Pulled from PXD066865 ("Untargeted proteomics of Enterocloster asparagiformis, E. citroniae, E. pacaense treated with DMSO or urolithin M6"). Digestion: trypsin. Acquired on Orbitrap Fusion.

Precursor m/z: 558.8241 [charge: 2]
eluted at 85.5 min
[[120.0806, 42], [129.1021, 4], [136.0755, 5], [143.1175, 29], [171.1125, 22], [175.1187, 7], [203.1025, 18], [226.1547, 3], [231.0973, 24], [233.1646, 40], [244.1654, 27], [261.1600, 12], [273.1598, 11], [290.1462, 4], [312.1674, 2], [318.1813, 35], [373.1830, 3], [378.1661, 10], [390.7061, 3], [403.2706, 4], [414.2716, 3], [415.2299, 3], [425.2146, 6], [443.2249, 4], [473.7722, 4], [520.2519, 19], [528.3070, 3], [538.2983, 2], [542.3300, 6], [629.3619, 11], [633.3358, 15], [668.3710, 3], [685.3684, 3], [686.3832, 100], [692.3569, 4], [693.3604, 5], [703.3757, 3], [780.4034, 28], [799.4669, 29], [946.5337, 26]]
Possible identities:
1. AVFIGSGAGLPK	near certain, 99%
Mods: none; Formula: C52H85N13O14; Theoretical neutral mass: 1115.6339 Da; Residues the ladder does not order: A1-V2, G7-A8, G9-L10, P11-K12
Fragment annotation:
[[120.0806, 42] Imm-F, [129.1021, 4] y1-H2O, [136.0755, 5] unassigned, [143.1175, 29] a2, [171.1125, 22] b2, [175.1187, 7] unassigned, [203.1025, 18] unassigned, [226.1547, 3] y2-H2O, [231.0973, 24] unassigned, [233.1646, 40] int(FI-CO), [244.1654, 27] y2, [261.1600, 12] int(FI), [273.1598, 11] unassigned, [290.1462, 4] unassigned, [312.1674, 2] unassigned, [318.1813, 35] b3, [373.1830, 3] unassigned, [378.1661, 10] unassigned, [390.7061, 3] unassigned, [403.2706, 4] unassigned, [414.2716, 3] y4, [415.2299, 3] unassigned, [425.2146, 6] unassigned, [443.2249, 4] unassigned, [473.7722, 4] y10++, [520.2519, 19] unassigned, [528.3070, 3] unassigned, [538.2983, 2] unassigned, [542.3300, 6] y6, [629.3619, 11] y7, [633.3358, 15] unassigned, [668.3710, 3] y8-H2O, [685.3684, 3] b8-H2O, [686.3832, 100] y8, [692.3569, 4] unassigned, [693.3604, 5] unassigned, [703.3757, 3] b8, [780.4034, 28] unassigned, [799.4669, 29] y9, [946.5337, 26] y10]